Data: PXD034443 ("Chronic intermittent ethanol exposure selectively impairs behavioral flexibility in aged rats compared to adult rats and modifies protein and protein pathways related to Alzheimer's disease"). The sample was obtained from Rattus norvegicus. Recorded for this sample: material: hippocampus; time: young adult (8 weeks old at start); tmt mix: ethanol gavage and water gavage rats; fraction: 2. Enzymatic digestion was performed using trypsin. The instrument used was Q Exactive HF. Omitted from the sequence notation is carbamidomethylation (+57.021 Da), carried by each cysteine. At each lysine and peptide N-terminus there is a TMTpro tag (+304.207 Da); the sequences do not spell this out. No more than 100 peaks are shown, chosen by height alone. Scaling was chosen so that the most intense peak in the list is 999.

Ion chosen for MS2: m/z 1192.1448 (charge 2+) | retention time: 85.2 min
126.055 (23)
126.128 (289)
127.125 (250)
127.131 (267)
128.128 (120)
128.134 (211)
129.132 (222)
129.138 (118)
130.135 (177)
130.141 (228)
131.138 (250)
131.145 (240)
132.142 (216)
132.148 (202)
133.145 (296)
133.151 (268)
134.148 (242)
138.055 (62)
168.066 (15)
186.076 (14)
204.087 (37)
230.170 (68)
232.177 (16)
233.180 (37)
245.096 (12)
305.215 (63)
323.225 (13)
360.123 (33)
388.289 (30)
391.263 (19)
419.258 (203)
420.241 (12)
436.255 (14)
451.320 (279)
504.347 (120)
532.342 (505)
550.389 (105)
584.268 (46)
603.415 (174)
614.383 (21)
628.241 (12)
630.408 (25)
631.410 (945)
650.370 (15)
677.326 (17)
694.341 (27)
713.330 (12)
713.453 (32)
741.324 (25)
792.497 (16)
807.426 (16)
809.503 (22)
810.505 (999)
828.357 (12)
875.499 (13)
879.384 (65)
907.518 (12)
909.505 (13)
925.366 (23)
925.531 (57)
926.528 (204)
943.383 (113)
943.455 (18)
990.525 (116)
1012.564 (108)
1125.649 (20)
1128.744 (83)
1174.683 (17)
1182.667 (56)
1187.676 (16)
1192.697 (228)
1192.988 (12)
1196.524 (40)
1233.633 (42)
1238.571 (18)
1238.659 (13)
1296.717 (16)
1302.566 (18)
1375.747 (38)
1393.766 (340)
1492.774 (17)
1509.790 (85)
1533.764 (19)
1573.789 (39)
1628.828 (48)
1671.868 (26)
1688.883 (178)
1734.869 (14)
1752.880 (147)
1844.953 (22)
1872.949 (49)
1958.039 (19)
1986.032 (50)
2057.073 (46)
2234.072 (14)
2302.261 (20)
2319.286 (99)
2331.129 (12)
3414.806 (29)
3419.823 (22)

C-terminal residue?
The residue is lysine (K).

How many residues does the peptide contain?
Length: 16 residues.

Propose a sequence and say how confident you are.
NLVPM(+15.99)DPNGLSDPYVK
Confidence: high
Lower-ranked matches: none found

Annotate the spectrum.
y4	810.505
b3	631.410
b2	532.342
y10	1393.766
reporter	133.145
reporter	126.128
y1	451.320
reporter	133.151
reporter	127.131
reporter	131.138
reporter	127.125
reporter	134.148
reporter	131.145
reporter	130.141
reporter	129.132
reporter	132.142
reporter	128.134
b6-CH4SO	926.528
b1	419.258
reporter	132.148
y13-CH4SO	1688.883
reporter	130.135
a3	603.415
y13	1752.880
reporter	128.128
a2	504.347
reporter	129.138
b6	990.525
y6	1012.564
y2	550.389
b12-CH4SO	1509.790
cleaved tag	305.215
y5	925.531
y8	1182.667
internal-PNGLSD	584.268
b12	1573.789
y10-H2O	1375.747
internal-PM(+15.99)D	360.123
y3	713.453
b3-NH3	614.383
y7	1125.649
a1	391.263
y4-H2O	792.497
y9	1296.717
y13-H2O	1734.869
b5	875.499
y5-H2O	907.518
internal-PM(+15.99)	245.096
internal-PM(+15.99)DPNG	628.241

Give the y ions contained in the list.
y1, y2, y3, y4, y5, y6, y7, y8, y9, y10 and y13.